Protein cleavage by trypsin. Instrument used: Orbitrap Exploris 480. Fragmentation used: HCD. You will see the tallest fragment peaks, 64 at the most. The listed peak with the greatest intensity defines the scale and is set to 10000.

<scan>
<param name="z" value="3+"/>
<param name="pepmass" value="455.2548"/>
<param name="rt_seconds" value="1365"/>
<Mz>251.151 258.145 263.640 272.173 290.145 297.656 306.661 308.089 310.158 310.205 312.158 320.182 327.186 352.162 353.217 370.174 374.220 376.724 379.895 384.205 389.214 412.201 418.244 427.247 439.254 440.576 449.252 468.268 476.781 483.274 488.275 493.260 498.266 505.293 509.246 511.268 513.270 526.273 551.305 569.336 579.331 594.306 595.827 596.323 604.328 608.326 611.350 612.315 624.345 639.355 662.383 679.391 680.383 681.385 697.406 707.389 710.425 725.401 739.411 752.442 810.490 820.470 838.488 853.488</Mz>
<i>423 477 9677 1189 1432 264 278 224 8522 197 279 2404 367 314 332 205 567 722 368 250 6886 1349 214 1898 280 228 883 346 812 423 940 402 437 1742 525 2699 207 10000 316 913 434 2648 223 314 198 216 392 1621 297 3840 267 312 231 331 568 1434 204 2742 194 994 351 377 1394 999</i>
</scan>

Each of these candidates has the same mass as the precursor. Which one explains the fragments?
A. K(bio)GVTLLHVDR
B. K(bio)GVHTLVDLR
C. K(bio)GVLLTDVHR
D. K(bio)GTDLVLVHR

Answer: A (K(bio)GVTLLHVDR). Count the b and y ions that match: 19 for A, 6 for B, 10 for C and 3 for D.

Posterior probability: 90%
Matched peaks: 290.145: y2 | 389.214: y3 | 526.273: y4 | 263.640: y4^2 | 639.355: y5 | 320.182: y5^2 | 752.442: y6 | 376.724: y6^2 | 853.488: y7 | 427.247: y7^2 | 476.781: y8^2 | 505.293: y9^2 | 412.201: b2 | 511.268: b3 | 612.315: b4 | 306.661: b4^2 | 725.401: b5 | 838.488: b6 | 488.275: b7^2 | 509.246: y4-NH3 | 418.244: y7-H2O^2 | 468.268: y8-NH3^2 | 493.260: b3-H2O | 594.306: b4-H2O | 297.656: b4-H2O^2 | 707.389: b5-H2O | 820.470: b6-H2O | 327.186: a1 | 384.205: a2 | 483.274: a3 | 697.406: a5 | 810.490: a6 | 449.252: precursor-H2O^3 | 251.151: LH internal | 258.145: GVT internal | 352.162: HVD internal